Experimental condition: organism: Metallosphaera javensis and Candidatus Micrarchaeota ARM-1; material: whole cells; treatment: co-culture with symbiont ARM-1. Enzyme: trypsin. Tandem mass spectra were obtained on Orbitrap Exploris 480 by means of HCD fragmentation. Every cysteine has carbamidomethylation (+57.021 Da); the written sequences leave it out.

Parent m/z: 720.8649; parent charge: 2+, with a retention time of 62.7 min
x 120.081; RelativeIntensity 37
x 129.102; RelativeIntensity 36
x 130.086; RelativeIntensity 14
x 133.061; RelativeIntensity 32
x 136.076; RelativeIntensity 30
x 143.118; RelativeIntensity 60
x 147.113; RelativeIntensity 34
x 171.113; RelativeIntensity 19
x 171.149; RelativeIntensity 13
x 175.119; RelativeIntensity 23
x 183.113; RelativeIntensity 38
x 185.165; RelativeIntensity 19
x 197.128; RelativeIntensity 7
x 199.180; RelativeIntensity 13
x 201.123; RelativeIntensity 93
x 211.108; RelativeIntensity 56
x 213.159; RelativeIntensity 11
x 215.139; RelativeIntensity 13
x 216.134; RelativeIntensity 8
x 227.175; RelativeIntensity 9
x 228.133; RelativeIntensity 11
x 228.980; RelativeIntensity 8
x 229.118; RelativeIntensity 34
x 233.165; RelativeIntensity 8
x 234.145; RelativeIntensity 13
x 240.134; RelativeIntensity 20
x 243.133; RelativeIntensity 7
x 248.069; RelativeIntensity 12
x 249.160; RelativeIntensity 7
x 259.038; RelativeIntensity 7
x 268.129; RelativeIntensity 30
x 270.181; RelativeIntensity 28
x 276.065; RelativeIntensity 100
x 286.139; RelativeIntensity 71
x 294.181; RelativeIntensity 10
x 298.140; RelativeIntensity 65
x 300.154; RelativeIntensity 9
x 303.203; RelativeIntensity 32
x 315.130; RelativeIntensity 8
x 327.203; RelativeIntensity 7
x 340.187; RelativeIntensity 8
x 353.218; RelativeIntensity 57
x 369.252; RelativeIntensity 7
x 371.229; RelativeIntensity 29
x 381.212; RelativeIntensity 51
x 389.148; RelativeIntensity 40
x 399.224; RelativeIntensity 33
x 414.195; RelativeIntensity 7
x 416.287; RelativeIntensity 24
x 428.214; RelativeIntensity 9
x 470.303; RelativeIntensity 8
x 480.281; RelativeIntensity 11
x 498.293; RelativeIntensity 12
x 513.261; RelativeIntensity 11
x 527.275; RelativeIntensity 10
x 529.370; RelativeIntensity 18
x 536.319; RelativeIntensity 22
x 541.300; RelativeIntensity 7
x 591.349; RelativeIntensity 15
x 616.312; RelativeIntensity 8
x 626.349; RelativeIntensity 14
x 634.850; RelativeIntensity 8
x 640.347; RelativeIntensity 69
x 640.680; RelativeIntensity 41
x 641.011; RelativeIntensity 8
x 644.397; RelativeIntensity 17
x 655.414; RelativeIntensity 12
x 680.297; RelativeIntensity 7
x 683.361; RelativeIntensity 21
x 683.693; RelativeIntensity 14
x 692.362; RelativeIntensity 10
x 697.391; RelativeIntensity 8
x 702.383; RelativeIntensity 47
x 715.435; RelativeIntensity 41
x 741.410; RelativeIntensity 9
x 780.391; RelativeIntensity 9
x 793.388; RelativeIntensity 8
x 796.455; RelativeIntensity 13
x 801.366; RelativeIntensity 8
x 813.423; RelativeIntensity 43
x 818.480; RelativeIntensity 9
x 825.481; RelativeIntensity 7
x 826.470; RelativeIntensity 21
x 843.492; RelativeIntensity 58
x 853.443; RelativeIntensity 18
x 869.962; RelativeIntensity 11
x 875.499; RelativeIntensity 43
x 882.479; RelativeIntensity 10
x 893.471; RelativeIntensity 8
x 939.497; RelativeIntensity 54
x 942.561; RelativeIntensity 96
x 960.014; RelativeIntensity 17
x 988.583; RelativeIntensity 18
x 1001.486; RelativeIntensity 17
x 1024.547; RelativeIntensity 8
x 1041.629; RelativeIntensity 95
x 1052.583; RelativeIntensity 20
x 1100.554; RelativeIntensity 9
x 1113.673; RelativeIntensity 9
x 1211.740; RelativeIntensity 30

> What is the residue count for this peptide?
13 amino acid residues.

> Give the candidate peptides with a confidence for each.
1. DCLIGYGAAM(+15.99)LIK (prob. 99%)

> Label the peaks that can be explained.
  147.113 y1 +K
  591.349 y5
  882.479 y8 +YGA
  939.497 y9 +G
  1052.583 y10 +I
  276.065 b2 +DC
  389.148 b3 +L
  129.102 y1-H2O
  130.086 y1-NH3
  655.414 y7-CH4SO
  702.383 y7-NH3
  818.480 y8-CH4SO
  875.499 y9-CH4SO
  988.583 y10-CH4SO
  248.069 a2
  136.076 imm Y
Apparently also in the isolation window: EVGIVVQADLIGVK, charge 2, m/z 720.43; its peaks: b2 229.118, b3 286.139, y3 303.203, b4 399.224, y4 416.287, b5 498.293, y5 529.370, y6 644.397, y7 715.435, b8 796.455, y8 843.492, y9 942.561, y10 1041.629, y12 1211.740